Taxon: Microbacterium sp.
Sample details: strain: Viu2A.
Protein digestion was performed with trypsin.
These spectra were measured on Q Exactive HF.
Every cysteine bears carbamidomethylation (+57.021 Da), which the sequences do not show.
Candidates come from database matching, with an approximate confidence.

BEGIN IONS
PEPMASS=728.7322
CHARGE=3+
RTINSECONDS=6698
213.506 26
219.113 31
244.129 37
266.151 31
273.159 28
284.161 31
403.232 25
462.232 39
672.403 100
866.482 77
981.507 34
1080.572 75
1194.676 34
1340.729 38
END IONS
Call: SGVFAVPSVFIVDGHPLSSLR
Posterior probability: 0.90
Close rivals: none found
Mods: none
Formula: C101H158N26O28
Theoretical neutral mass: 2183.1739 Da
Error: +0.4 ppm
Explained intensity: 81%
Fragment annotation: [(219.113, "FA internal"), (244.129, "b3"), (266.151, "VPS-H2O internal"), (284.161, "VPS internal"), (462.232, "b5"), (672.403, "y6"), (866.482, "y8"), (981.507, "y9"), (1080.572, "y10"), (1340.729, "y12")]